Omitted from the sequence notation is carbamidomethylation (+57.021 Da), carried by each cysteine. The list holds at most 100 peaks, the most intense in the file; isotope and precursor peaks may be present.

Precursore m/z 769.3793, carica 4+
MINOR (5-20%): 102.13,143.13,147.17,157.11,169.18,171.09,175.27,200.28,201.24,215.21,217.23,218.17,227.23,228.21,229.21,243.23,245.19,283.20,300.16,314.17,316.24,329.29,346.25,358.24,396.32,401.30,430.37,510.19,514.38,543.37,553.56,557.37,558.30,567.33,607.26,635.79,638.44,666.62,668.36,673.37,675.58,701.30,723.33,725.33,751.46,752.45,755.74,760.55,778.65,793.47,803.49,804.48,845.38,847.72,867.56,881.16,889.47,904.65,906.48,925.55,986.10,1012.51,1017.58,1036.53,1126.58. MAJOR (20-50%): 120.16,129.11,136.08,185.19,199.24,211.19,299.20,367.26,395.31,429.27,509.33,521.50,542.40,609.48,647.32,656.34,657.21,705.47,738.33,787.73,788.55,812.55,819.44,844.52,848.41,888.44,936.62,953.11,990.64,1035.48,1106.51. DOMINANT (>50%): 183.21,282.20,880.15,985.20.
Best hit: FPAIIYGGSEAPIAIELDHDQVMNM[+15.9949]QAK
Confidence: 75%
Lower-ranked matches: FPAIIYGGSEAPIAIELDHDQVM[+15.9949]NMQAK - 25%
Same sequence; the site is what is uncertain.
Fragment ions for the first candidate: [(129.11, "y1-H2O"), (136.08, "imm Y"), (147.17, "y1"), (218.17, "y2"), (245.19, "b2"), (316.24, "b3"), (346.25, "y3"), (429.27, "b4"), (430.37, "b4 iso1"), (514.38, "a5"), (542.40, "b5"), (543.37, "b5 iso1"), (607.26, "y5"), (657.21, "y17^3"), (705.47, "b6"), (738.33, "y6"), (819.44, "b8"), (844.52, "y14^2"), (880.15, "y15^2"), (888.44, "b9-H2O"), (889.47, "b9-H2O iso1"), (906.48, "b9"), (936.62, "y16^2"), (985.20, "y17^2"), (1035.48, "b10"), (1036.53, "b10 iso1"), (1106.51, "b11")]

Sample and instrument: The sample material stems from Salmonella phage SPN3US. Sample details: material: cells; medium: M9CA medium with glucose. The digest was prepared with trypsin. Data acquired on Orbitrap Fusion Lumos. The fragment scans are low resolution (about ±0.5 m/z).